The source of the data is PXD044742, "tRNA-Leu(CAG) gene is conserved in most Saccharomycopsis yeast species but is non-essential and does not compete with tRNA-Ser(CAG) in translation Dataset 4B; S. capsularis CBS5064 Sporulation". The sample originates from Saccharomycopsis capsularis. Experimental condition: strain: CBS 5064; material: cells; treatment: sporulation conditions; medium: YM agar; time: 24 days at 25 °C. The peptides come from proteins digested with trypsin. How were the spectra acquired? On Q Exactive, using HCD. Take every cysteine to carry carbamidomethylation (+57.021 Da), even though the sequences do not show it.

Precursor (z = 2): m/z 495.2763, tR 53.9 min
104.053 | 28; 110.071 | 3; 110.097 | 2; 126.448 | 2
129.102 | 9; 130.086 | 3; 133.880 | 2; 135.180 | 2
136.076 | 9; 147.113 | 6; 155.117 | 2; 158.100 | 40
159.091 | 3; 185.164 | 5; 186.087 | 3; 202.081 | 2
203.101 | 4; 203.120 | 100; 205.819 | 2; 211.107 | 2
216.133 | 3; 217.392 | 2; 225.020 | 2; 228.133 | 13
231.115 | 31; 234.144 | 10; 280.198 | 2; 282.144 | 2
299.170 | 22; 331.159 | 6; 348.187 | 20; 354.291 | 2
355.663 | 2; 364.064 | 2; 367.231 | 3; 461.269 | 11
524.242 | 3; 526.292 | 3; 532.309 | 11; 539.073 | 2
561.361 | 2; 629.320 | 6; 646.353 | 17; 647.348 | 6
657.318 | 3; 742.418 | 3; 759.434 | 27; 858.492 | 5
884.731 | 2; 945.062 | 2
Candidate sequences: {"MVINALNSK": "secure"}
Formula: C42H76N12O13S | Calculated monoisotopic mass: 988.5376 Da | Error: +0.5 ppm | Share of listed intensity explained: 74% | Residues whose order the peaks leave open: none
Assigned peaks: 203.120 -> a2, 231.115 -> b2, 104.053 -> immonium M, 759.434 -> y7, 299.170 -> internal INA, 348.187 -> y3, 646.353 -> y6, 228.133 -> internal IN, 532.309 -> y5, 461.269 -> y4, 234.144 -> y2, 129.102 -> y1-18, 629.320 -> y6-17, 147.113 -> y1, 331.159 -> y3-17, 858.492 -> y8, 216.133 -> y2-18, 186.087 -> internal NA, 130.086 -> y1-17, 742.418 -> y7-17, 202.081 -> internal NS